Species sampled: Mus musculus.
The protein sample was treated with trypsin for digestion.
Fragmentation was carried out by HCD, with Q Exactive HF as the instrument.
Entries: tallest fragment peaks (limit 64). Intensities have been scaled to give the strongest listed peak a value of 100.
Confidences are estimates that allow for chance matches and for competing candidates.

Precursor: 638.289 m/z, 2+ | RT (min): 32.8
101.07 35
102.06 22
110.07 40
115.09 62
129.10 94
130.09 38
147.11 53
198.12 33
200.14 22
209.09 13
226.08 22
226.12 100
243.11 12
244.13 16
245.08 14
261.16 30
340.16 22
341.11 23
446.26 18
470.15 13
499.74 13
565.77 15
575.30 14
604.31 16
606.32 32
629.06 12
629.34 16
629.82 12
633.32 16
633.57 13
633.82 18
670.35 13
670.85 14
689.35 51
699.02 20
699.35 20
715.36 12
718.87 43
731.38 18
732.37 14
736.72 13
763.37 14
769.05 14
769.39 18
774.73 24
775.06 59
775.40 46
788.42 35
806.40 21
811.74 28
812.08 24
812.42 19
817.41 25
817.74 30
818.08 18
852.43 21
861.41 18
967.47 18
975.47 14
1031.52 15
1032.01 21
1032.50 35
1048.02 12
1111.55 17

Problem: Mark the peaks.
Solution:
147.11 → y1 +K
446.26 → y4 +GEL
575.30 → y5 +E
689.35 → y6 +N
788.42 → y7 +V
1032.50 → y9 +DE
129.10 → y1-H2O
130.09 → y1-NH3
226.08 → b2-H2O
341.11 → b3-H2O
470.15 → b4-H2O
102.06 → a1

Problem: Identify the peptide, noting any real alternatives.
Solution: ENDEVNEGELK [99%]

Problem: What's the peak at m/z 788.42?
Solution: The ion observed at m/z 788.42 is y7. It represents the last 7 residues (VNEGELK), charge 1+.

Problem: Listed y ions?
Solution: y1, y4, y5, y6, y7 and y9.